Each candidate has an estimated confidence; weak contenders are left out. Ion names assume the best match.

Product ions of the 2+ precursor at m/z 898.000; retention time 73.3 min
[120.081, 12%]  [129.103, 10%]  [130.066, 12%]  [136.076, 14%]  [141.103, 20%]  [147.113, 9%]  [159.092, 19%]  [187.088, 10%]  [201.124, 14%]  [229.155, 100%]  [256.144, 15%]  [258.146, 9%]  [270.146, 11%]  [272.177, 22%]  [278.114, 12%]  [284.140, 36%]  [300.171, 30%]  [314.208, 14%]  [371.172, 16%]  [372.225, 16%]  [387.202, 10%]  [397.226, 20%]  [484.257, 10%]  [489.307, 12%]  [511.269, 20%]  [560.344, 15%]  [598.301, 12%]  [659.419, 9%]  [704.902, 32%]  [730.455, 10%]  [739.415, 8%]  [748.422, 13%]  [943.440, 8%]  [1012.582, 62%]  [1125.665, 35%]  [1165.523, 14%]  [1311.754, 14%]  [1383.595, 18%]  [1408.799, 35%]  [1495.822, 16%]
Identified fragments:
| m/z | ion |
|---|---|
| 147.11 | y1 |
| 489.31 | y4 |
| 560.34 | y5 |
| 659.42 | y6 |
| 730.46 | y7 |
| 1012.58 | y10 |
| 1125.67 | y11 |
| 1311.75 | y12 |
| 1408.80 | y13 |
| 704.90 | y13^2+ |
| 1495.82 | y14 |
| 748.42 | y14^2+ |
| 300.17 | b2 |
| 387.20 | b3 |
| 484.26 | b4 |
| 129.10 | y1-H2O |
| 258.15 | y2-NH3 |
| 739.42 | y14-H2O^2+ |
| 272.18 | a2 |
| 256.14 | int. PW-CO |
| 284.14 | int. PW |
| 371.17 | int. WSP |
| 397.23 | int. PWL |
| 511.27 | int. PWLN |
| 159.09 | imm(W) |
Ranked matches:
#1 LWSPWLNPAAVATLQK [confident, 99%]
Molecular formula: C86H131N21O21
Share of listed intensity explained: 63%
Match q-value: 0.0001
Source protein: Acid sphingomyelinase-like phosphodiesterase (smpdl3a, A0A8M2BHJ3)
Precursor neutral mass: 1793.985 Da
Residues the ladder does not order: L1-W2, N7-A9, T13-Q15
Probable second peptide in the scan: SLLVSMGMEDVFDPQK [z=2] - b2 201.12, b3 314.21, y3 372.23, y10 1165.52, y12 1383.60

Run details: The biological material was derived from Danio rerio. Sample conditions: material: gastrointestinal tract. Proteolytic enzyme: trypsin. Instrument: Q Exactive HF; fragmentation: HCD.